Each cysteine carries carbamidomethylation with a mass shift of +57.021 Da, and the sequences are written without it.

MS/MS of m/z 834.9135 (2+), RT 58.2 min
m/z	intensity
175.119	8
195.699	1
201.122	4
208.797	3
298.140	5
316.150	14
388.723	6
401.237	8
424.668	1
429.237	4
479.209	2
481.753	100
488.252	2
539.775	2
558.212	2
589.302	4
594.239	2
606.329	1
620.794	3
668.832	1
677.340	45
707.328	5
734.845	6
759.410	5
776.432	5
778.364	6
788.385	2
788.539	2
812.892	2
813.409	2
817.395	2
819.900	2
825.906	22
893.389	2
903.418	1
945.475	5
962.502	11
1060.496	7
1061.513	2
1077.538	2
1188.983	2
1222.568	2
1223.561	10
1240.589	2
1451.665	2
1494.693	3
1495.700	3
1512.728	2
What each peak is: y1 175.119, b2 201.122, b3-H2O 298.140, b3 316.150, y7²⁺ 388.723, a4 401.237, b4 429.237, int(SDIY) 479.209, y9²⁺ 481.753, y4-NH3 488.252, y5-NH3 589.302, y5 606.329, y11²⁺ 620.794, y12-NH3²⁺ 668.832, y12²⁺ 677.340, b6 707.328, y13²⁺ 734.845, y7-NH3 759.410, y7 776.432, y14²⁺ 778.364, prec-H2O²⁺ 825.906, b8 893.389, y9-NH3 945.475, y9 962.502, y10-NH3 1060.496, y10 1077.538, y11-H2O 1222.568, y11-NH3 1223.561, y11 1240.589, y13-NH3 1451.665, b14 1494.693, b14 M+1 1495.700
Ranked matches:
1. ISDIYDGEGITSSRR | 0.99
Mods: none; Elemental formula: C69H113N21O27; Monoisotopic mass: 1667.8115 Da; Precursor mass error: +0.6 ppm; Matched intensity: 91%; Cleavages seen: 9 of 14; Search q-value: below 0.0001; Neutral mass: 1667.812 Da

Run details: The sample was prepared from Bacillus atrophaeus ATCC 9372. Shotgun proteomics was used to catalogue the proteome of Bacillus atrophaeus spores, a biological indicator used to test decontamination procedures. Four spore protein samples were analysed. Conditions of this sample: strain: ATCC 9372; material: spores; extract: SDS-PAGE single band, trypsin digest. Peptides were produced with trypsin as the protease. The peptides were measured on Q Exactive HF.